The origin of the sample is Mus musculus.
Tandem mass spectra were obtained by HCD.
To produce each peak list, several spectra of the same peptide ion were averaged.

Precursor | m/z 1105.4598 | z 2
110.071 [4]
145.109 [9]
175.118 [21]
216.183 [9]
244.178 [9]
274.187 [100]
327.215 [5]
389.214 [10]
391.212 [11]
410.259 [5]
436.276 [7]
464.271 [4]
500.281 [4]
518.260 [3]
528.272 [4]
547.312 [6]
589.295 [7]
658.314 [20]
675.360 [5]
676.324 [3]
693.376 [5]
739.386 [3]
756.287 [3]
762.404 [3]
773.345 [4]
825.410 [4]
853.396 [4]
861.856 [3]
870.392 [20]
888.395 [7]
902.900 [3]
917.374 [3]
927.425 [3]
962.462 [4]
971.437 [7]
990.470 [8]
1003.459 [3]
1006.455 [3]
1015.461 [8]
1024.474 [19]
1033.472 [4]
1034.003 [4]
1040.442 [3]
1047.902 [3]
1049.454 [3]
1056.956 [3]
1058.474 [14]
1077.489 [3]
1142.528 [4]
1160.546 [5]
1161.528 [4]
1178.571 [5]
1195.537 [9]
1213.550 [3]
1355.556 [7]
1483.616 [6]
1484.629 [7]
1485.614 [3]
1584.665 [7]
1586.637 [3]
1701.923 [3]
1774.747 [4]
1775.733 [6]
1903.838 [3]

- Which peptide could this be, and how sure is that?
  - [iTRAQ4plex]-VM[Oxidation]HTQC[Carbamidomethyl]HSTPDS[Phospho]AEDVR, 0.98

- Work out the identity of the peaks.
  {"175.118": "y1", "274.187": "y2", "389.214": "y3", "518.260": "y4", "589.295": "y5", "756.287": "y6", "244.178": "b1", "391.212": "b2", "528.272": "b3", "658.314": "y6-H3PO4", "773.345": "y7-H3PO4", "870.392": "y8-H3PO4", "971.437": "y9-H3PO4", "1058.474": "y10-H3PO4", "1195.537": "y11-H3PO4", "1355.556": "y12-H3PO4", "1483.616": "y13-H3PO4", "1584.665": "y14-H3PO4", "327.215": "b2-CH4SO", "464.271": "b3-CH4SO", "693.376": "b5-CH4SO", "990.470": "b7-CH4SO", "1077.489": "b8-CH4SO", "216.183": "a1", "500.281": "a3", "110.071": "imm(H)", "145.109": "intact tag", "1484.629": "y13-H3PO4 isotope", "1485.614": "y13-H3PO4 2nd isotope"}

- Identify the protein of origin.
  Alpha-2-HS-glycoprotein (Ahsg, P29699), residues 127 to 143.

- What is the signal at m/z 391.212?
  The m/z 391.212 peak is b2, meaning the first 2 residues (VM), charge 1+.

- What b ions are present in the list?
  b1, b2 and b3.